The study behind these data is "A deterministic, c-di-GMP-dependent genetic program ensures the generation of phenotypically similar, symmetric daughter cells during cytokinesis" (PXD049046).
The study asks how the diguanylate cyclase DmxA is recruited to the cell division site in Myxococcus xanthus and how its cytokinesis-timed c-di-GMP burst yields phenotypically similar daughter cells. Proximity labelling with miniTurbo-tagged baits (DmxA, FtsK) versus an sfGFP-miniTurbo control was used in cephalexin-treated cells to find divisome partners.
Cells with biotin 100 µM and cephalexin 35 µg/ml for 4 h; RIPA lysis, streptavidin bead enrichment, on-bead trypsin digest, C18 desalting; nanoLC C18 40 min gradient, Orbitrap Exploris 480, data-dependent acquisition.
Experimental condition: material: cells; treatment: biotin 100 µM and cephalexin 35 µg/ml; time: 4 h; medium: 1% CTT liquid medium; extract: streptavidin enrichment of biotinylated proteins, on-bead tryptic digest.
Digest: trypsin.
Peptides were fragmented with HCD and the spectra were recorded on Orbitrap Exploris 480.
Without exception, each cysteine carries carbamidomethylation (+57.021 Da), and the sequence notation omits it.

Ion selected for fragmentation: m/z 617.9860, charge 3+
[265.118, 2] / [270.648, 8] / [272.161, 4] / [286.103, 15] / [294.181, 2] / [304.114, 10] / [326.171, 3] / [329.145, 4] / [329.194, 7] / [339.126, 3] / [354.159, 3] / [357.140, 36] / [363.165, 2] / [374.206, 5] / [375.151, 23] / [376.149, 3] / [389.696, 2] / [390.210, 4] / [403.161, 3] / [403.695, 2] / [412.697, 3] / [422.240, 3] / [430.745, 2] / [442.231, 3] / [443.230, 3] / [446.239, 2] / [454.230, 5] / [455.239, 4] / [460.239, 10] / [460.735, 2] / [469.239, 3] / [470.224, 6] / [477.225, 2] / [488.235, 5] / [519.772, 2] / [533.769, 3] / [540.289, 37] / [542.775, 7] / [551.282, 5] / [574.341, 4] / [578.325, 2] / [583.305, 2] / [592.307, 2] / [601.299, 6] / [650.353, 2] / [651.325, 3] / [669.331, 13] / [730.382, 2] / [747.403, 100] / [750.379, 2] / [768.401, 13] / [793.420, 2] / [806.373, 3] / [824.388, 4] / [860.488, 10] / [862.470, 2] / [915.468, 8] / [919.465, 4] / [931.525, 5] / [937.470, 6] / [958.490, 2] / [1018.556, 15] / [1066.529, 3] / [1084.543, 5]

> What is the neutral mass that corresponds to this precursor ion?
Multiplying (m/z − 1.00728) by 3 gives a neutral mass of 1850.936 Da.

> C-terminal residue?
The residue is arginine (R).

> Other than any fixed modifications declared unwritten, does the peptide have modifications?
No, none to report.

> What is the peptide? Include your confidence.
EKGGHTDVLFVEPNPGR (99%)

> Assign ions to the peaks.
y(5)^2 = 270.648, internal VEP = 326.171, y(3) = 329.194, b(7)-H2O^2 = 354.159, b(7)^2 = 363.165, b(8)-H2O^2 = 403.695, b(8)^2 = 412.697, y(4) = 443.230, b(9)-H2O^2 = 460.239, b(9)^2 = 469.239, b(10)-H2O^2 = 533.769, y(5) = 540.289, b(10)^2 = 542.775, b(11)-H2O^2 = 583.305, b(11)^2 = 592.307, y(6)-H2O = 651.325, y(6) = 669.331, y(7)-H2O = 750.379, y(7) = 768.401, b(8)-H2O = 806.373, b(8) = 824.388, y(8) = 915.468, b(9)-H2O = 919.465, b(9) = 937.470, b(10)-H2O = 1066.529, b(10) = 1084.543
Likely co-fragmented peptide: SESAIPVEQFK, 2+, precursor 617.82. Ions: y(2) = 294.181, b(3) = 304.114, b(4) = 375.151, y(3) = 422.240, b(5) = 488.235, y(4) = 551.282, y(5) = 650.353, y(6) = 747.403, y(7) = 860.488, y(8) = 931.525, y(9) = 1018.556